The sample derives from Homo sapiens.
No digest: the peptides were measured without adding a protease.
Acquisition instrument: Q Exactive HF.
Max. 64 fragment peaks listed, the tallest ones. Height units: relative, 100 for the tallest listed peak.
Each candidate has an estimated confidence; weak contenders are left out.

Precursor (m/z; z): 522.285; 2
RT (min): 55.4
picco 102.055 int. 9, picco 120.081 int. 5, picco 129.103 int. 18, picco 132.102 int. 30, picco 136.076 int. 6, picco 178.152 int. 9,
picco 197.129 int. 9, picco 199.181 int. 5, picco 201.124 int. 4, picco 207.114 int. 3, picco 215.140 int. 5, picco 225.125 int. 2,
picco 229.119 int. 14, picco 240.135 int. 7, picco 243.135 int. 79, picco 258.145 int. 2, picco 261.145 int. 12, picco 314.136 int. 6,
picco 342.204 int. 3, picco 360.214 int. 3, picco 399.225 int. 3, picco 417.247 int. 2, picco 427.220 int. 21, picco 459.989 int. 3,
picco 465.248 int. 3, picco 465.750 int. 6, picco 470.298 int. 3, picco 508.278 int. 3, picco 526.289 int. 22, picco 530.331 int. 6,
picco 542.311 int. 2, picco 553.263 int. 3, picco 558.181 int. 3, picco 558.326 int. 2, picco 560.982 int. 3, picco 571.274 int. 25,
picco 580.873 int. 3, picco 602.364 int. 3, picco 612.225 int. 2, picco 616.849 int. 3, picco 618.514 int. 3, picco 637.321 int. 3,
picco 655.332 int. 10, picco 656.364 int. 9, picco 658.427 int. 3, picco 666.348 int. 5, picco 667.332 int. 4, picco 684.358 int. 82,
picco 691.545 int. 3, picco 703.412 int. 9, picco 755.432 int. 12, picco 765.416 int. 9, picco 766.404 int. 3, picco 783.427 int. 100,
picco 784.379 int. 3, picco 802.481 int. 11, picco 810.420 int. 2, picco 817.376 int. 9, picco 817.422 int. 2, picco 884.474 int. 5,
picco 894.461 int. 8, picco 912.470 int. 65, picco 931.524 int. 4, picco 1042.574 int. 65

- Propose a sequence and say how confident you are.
  KEPSEIVEL (99%)

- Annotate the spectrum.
  y1+ at 132.102 | y2+ at 261.145 | y3+ at 360.214 | b2+ at 258.145 | b5+ at 571.274 | b6+ at 684.358 | b7+ at 783.427 | b8+ at 912.470 | y2-H2O+ at 243.135 | y3-H2O+ at 342.204 | b2-H2O+ at 240.135 | b5-H2O+ at 553.263 | b6-H2O+ at 666.348 | b6-NH3+ at 667.332 | b7-H2O+ at 765.416 | b7-NH3+ at 766.404 | b8-H2O+ at 894.461 | a6+ at 656.364 | a7+ at 755.432 | a8+ at 884.474 | internal VE-CO at 201.124 | internal VE at 229.119 | internal EPS at 314.136 | internal PSEI at 427.220 | internal PSEIV at 526.289 | internal PSEIVE at 655.332 | immonium E at 102.055

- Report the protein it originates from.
  P protein (OCA2, Q04671), residues 539 to 547.